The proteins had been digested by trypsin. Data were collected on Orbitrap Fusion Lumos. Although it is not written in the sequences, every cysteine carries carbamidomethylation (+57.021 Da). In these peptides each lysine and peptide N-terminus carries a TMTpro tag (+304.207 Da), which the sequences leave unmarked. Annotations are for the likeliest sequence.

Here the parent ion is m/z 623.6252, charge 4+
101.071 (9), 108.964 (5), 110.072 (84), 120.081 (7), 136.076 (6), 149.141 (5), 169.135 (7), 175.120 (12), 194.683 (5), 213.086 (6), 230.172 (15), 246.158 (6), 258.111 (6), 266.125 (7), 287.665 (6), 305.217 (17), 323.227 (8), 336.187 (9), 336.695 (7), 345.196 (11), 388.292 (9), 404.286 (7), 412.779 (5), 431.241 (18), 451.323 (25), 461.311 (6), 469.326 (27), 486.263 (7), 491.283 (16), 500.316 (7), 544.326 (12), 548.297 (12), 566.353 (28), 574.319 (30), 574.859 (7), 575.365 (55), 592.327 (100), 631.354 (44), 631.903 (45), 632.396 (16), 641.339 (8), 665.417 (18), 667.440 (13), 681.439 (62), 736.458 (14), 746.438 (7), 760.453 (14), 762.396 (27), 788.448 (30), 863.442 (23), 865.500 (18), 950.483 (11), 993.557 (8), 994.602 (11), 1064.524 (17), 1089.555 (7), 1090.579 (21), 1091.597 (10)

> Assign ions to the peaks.
mz,ion
101.071,imm Q
110.072,imm H
305.217,intact tag
404.286,b1
451.323,y1
469.326,b3^2+
500.316,b8^3+
566.353,y2
575.365,b5^2+
631.903,b6^2+
665.417,y3
681.439,b7^2+
736.458,y4
746.438,internal TKPD
865.500,y5
993.557,y6

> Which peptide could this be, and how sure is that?
VTKPDLVHQEAVDK
ID confidence: 0.99

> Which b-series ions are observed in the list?
b1, b3, b5, b6, b7 and b8.

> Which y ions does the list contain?
y1, y2, y3, y4, y5 and y6.